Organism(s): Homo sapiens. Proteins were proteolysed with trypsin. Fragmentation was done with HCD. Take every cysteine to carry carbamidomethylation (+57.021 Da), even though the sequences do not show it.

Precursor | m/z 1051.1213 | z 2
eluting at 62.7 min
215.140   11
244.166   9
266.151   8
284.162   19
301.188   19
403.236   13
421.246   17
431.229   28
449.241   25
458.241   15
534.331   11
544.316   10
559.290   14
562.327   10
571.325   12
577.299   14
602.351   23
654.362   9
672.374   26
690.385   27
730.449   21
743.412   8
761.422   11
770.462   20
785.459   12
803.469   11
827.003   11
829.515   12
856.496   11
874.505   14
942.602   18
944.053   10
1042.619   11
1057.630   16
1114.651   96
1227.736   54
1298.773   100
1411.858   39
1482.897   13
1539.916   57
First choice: LTSFIGAIAIGDLVKSTLGPK (confidence 99%)
Modified residues: none; Precursor mass error: +4.1 ppm; Explained intensity: 87%; Bond coverage: 15 of 20; Order not shown by the fragments: L1-T2, S3-F4, S16-L18, P20-K21
Marked peaks: y_13 1298.773; y_11 1114.651; y_16 1539.916; y_12 1227.736; y_14 1411.858; b_4-H2O 431.229; b_7 690.385; b_7-H2O 672.374; b_4 449.241; y_6 602.351; y_7 730.449; y_16++ 770.462; b_3-H2O 284.162; y_3 301.188; y_9 942.602; a_4 421.246; y_10 1057.630; b_9 874.505; y_15 1482.897; y_8 829.515; b_8-H2O 785.459; y_17++ 827.003; b_2 215.140; b_9-H2O 856.496; a_5 534.331; b_8 803.469; y_19++ 944.053; b_5-H2O 544.316; b_5 562.327; y_2 244.166